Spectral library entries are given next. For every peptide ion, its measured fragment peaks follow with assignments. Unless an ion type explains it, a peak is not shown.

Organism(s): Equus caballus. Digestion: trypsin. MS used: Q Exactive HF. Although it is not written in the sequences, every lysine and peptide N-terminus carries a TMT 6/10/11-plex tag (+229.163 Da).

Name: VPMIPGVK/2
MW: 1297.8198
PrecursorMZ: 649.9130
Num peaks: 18
201.106 8 internal-PM-CO
229.101 24 internal-PM
230.170 100 whole tag
301.244 52 a1+
315.213 2 y4++
329.239 56 b1+
342.185 6 internal-PMI
376.276 22 y1+
426.292 3 b2+
475.344 5 y2+
529.337 3 a3+
532.366 5 y3+
557.332 15 b3+
629.418 92 y4+
642.422 6 a4+
670.416 11 b4+
742.502 8 y5+
970.596 31 y7+
Estimated confidence: near certain

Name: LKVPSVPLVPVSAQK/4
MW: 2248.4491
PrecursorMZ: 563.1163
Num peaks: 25
169.133 42 internal-VP-CO
183.149 12 internal-PL-CO
197.128 20 internal-VP
211.144 15 internal-PL
230.170 43 whole tag
266.150 7 internal-VPS-H2O
284.160 9 internal-VPS
376.275 43 y1+
400.294 10 b3++
429.766 8 y6++
487.307 9 y2-NH3+
492.336 29 b5++
504.334 27 y2+
532.865 6 b6-H2O++
541.870 100 b6++
575.372 17 y3+
590.397 13 b7++
646.939 57 b8++
662.403 52 y4+
696.472 10 b9++
696.975 11 b9++ isotope
761.471 11 y5+
799.579 6 b3+
858.524 21 y6+
1082.734 13 b6+
Estimated confidence: near certain

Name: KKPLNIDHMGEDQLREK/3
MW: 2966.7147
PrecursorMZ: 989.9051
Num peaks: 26
230.170 79 whole tag
376.275 19 y1+
451.784 44 y5++
472.846 11 b2++
505.317 10 y2+
509.298 12 y6++
587.427 24 b1+
634.936 23 b5++
691.477 8 b6++
736.379 100 y10++
748.991 89 b7++
817.521 24 b8++
902.561 35 y5+
944.685 23 b2+
983.907 29 precursor-H2O+++
984.238 77 precursor-NH3+++
1012.524 15 y15++
1017.588 10 y6+
1033.586 15 b12++
1203.652 24 y8+
1334.693 15 y9+
1471.751 51 y10+
1496.975 46 b7+
1586.778 9 y11+
2024.044 9 y15+
2066.171 8 b12+
Estimated confidence: near certain